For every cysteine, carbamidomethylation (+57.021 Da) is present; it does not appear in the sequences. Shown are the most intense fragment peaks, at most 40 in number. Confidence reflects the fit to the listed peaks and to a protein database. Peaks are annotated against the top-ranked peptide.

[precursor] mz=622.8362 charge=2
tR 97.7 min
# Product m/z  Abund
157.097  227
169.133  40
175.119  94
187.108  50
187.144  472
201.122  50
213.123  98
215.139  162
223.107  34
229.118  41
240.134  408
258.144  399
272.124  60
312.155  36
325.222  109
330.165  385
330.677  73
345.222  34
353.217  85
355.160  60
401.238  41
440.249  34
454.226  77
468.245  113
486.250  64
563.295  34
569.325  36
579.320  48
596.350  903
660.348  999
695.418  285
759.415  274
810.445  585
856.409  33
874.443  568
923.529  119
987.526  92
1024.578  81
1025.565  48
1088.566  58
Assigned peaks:
mz,ion
175.119,y1
345.222,y3
563.295,y5
660.348,y6
330.677,y6^2
759.415,y7
874.443,y8
987.526,y9
1088.566,y10
157.097,b2
258.144,b3
486.250,b5
596.350,y6-CH4SO
695.418,y7-CH4SO
810.445,y8-CH4SO
923.529,y9-CH4SO
1024.578,y10-CH4SO
240.134,b3-H2O
353.217,b4-H2O
468.245,b5-H2O
187.144,TI-CO internal
201.122,VT internal
215.139,TI internal
229.118,ID internal
312.155,DVP internal
330.165,TID internal
Assignment: GVTIDVPAM(ox)VAR
Probability: 0.99
Mods: oxidation on M9
Chemical formula: C53H93N15O17S
Monoisotopic mass: 1243.6595 Da
Cleavages seen: 8 of 11
Protein's organism: Pseudomonas aeruginosa
Stretches of unproven order: G1-V2, A8-M9, V10-A11

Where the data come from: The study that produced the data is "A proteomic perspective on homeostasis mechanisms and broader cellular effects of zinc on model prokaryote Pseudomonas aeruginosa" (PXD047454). The specimen is from Pseudomonas aeruginosa PAO1. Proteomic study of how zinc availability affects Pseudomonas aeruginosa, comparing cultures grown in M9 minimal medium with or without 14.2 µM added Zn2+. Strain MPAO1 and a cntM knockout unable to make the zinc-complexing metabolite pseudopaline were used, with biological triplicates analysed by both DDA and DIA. Experimental condition: material: cells; medium: M9 minimal medium; time: 16 h (mid-log phase). Protease: trypsin. Acquired on Q Exactive.